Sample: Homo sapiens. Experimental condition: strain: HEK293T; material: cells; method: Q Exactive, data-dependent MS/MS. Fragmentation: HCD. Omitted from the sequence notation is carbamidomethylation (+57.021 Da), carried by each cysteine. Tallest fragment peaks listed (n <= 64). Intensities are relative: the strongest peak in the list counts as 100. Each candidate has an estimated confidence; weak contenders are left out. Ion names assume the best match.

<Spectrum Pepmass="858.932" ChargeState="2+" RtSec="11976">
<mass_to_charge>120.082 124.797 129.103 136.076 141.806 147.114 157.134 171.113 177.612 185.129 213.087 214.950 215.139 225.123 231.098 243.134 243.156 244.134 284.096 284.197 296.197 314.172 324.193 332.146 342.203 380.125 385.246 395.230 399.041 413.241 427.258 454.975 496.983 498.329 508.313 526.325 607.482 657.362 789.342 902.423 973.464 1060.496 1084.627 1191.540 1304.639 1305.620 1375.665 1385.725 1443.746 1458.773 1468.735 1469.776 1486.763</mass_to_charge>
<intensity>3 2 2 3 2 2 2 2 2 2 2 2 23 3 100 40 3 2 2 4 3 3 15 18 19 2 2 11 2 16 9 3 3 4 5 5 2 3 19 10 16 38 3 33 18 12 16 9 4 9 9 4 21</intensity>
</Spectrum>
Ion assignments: 231.10 [y2]; 332.15 [y3]; 789.34 [y7]; 902.42 [y8]; 973.46 [y9]; 1060.50 [y10]; 1191.54 [y11]; 1304.64 [y12]; 1375.67 [y13]; 243.13 [b2]; 342.20 [b3]; 413.24 [b4]; 526.33 [b5]; 657.36 [b6]; 1084.63 [b10]; 1385.73 [b13]; 1486.76 [b14]; 213.09 [y2-H2O]; 225.12 [b2-H2O]; 324.19 [b3-H2O]; 395.23 [b4-H2O]; 508.31 [b5-H2O]; 1468.74 [b14-H2O]; 215.14 [a2]; 385.25 [a4]; 498.33 [a5]; 1458.77 [a14]; 157.13 [internal AL-CO]; 171.11 [internal VA]; 185.13 [internal AL]; 284.20 [internal LVA]
Candidate peptides:
* ELVALMSAIRDGETPD, 99%
Modifications: none | Chemical formula: C72H121N19O27S | Explained intensity: 87% | Backbone bonds with an ion: 11 of 15 | Species: Homo sapiens | Stretches of unproven order: E1-L2, D11-E13, P15-D16